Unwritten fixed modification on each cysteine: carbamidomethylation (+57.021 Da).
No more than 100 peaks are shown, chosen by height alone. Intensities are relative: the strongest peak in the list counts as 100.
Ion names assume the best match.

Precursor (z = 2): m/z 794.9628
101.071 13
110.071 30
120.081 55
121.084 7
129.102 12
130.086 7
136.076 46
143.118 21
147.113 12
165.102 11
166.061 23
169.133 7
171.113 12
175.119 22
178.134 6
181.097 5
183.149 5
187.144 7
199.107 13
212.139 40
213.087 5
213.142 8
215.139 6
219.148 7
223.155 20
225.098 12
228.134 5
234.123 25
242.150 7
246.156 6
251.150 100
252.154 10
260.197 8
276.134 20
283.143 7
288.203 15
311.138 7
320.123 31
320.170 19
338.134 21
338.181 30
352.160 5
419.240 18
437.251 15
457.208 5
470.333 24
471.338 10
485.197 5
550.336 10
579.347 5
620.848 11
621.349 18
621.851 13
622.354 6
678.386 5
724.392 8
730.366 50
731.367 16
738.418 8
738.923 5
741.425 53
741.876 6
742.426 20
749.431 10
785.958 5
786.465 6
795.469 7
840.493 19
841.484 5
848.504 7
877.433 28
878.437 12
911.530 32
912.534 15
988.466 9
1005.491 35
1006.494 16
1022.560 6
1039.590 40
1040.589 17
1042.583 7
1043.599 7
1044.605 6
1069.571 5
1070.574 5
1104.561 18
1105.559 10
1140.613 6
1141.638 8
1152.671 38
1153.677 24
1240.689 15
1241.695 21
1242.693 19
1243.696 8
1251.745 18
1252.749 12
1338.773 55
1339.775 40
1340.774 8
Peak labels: 175.119 is y1 +R, 288.203 is y2 +L, 741.425 is y6, 840.493 is y7 +V, 911.530 is y8 +A, 1039.590 is y9 +Q, 1152.671 is y10 +L, 1251.745 is y11 +V, 1338.773 is y12 +S, 738.418 is y13²⁺ +H, 251.150 is b2 +LH, 338.181 is b3 +S, 437.251 is b4 +V, 550.336 is b5 +L, 678.386 is b6 +Q, 749.431 is b7 +A, 848.504 is b8 +V, 724.392 is y6-NH3, 1022.560 is y9-NH3, 320.170 is b3-H2O, 419.240 is b4-H2O, 223.155 is a2, 785.958 is parent-H2O²⁺, 143.118 is int. AV-CO, 171.113 is int. AV, 225.098 is int. HS, 228.134 is int. LN, 242.150 is int. LQ, 101.071 is imm(Q), 110.071 is imm(H), 252.154 is b2 13C, 738.923 is y13²⁺ 13C, 742.426 is y6 13C, 786.465 is parent-H2O²⁺ 13C, 912.534 is y8 13C, 1040.589 is y9 13C, 1153.677 is y10 13C, 1252.749 is y11 13C, 1339.775 is y12 13C, 1340.774 is y12 13C2
Sequence: LHSVLQAVPLNELR
Reliability: 99%
Modified residues: none
Theoretical neutral mass: 1587.9097 Da
Mass error: +0.9 ppm
Protein match: 26S proteasome non-ATPase regulatory subunit 5 (PSMD5, Q16401)
Protein positions: 25-38
Taxon: Homo sapiens
Precursor neutral mass: 1587.911 Da
Order not fixed by the main ion series: P9-E12

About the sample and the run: Material from Homo sapiens was analysed. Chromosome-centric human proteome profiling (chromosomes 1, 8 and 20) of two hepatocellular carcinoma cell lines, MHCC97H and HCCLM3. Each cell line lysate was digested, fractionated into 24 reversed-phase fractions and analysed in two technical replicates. Experimental condition: run type: fraction series; strain: HCCLM3; material: cells; health: hepatocellular carcinoma; method: Q Exactive, data-dependent LC-MS/MS. The method of fragmentation was HCD.